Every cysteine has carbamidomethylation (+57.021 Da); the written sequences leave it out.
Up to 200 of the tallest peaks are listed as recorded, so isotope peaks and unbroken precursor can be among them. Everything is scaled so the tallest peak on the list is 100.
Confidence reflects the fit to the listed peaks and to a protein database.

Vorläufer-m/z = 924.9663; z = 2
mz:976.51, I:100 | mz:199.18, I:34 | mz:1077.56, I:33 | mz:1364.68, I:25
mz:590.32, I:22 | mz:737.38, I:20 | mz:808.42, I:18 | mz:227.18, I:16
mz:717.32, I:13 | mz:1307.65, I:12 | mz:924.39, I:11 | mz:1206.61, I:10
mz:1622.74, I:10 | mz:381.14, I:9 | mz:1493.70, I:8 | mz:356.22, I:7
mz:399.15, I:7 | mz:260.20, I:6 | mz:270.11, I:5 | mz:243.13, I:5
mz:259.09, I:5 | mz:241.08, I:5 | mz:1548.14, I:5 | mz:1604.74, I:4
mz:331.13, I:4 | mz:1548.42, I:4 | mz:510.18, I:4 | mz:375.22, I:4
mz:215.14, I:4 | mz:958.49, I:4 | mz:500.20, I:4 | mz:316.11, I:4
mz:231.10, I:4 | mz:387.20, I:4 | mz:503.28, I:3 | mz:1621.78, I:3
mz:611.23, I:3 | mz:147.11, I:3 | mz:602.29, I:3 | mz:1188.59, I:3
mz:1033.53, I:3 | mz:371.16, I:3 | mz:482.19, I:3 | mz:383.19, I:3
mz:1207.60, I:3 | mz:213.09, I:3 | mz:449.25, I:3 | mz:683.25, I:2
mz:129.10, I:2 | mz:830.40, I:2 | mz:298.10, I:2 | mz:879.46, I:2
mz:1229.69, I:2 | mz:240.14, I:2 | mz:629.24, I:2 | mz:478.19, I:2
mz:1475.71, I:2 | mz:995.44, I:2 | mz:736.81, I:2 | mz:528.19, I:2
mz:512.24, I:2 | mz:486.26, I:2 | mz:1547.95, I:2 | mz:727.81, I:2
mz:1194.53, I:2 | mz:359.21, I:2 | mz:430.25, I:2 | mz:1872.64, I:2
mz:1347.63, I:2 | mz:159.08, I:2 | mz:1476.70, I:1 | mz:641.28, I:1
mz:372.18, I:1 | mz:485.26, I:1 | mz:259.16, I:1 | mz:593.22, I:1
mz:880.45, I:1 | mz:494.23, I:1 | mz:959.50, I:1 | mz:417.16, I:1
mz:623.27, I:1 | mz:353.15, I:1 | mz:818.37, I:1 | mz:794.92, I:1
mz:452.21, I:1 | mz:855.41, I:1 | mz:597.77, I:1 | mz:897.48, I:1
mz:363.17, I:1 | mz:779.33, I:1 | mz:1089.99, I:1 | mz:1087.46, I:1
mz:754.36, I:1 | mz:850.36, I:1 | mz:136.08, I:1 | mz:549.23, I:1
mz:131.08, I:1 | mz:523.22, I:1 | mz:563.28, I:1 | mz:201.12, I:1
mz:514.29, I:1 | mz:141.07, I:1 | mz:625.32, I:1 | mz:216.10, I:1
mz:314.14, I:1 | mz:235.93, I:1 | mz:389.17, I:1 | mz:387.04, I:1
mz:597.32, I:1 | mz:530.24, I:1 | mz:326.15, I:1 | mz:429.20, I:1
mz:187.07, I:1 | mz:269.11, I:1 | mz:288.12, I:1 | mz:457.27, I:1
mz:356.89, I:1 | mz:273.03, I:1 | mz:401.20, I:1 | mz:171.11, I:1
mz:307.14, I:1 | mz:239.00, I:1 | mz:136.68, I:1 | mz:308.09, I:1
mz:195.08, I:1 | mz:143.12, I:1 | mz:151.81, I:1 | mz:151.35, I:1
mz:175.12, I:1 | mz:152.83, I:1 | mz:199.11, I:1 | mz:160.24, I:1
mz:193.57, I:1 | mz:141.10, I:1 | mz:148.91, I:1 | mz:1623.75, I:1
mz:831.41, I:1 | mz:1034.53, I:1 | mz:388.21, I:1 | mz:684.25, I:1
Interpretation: LIEEGTETPAAFSQDLK (confidence 99%)
PTMs: none
Elemental formula: C81H129N19O30
Calculated mass: 1847.9153 Da
Precursor error: +1.5 ppm
Backbone bonds with an ion: 15 of 16
Source protein: OmpA family protein (FUT82_08765, A0A0B7GWQ9)
Order not fixed by the main ion series: none
What each peak is: 976.51: y9 | 199.18: a2 | 1077.56: y10 | 1364.68: y13 | 590.32: y5 | 737.38: y6 | 808.42: y7 | 227.18: b2 | 1307.65: y12 | 1206.61: y11 | 1622.74: y15 | 1493.70: y14 | 356.22: b3 | 260.20: y2 | 270.11: int EGT-H2O | 243.13: int IE | 259.09: int EE | 241.08: int EE-H2O | 1604.74: y15-H2O | 331.13: int SQD | 375.22: y3 | 215.14: int IE-CO | 958.49: y9-H2O | 316.11: int EEG | 231.10: int TE | 387.20: int PAAF | 503.28: y4 | 147.11: y1 | 602.29: int PAAFSQ | 1188.59: y11-H2O | 213.09: int TE-H2O | 129.10: y1-H2O | 298.10: int EEG-H2O | 879.46: y8 | 240.14: int PAA | 478.19: int FSQD | 1475.71: y14-H2O | 486.26: y4-NH3 | 159.08: int GT | 372.18: int IEE | 485.26: b4 | 959.50: y9-H2O 13C | 417.16: int EEGT | 855.41: b8-H2O | 363.17: int FSQ | 754.36: b7-H2O | 131.08: int GT-CO | 141.07: int GT-H2O | 625.32: b6-H2O | 216.10: int SQ | 389.17: int GTET | 187.07: int EG | 288.12: int EGT | 457.27: a4 | 171.11: int TP-CO | 199.11: int TP | 1623.75: y15 13C | 388.21: int PAAF 13C

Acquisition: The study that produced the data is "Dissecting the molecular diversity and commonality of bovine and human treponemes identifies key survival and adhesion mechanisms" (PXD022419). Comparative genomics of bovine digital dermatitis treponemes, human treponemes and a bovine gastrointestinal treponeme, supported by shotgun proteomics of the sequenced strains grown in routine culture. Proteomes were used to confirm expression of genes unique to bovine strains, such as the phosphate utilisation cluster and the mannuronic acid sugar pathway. The sample: organism: Treponema phagedenis; material: cell pellet. Digest: trypsin. Spectra from Q Exactive.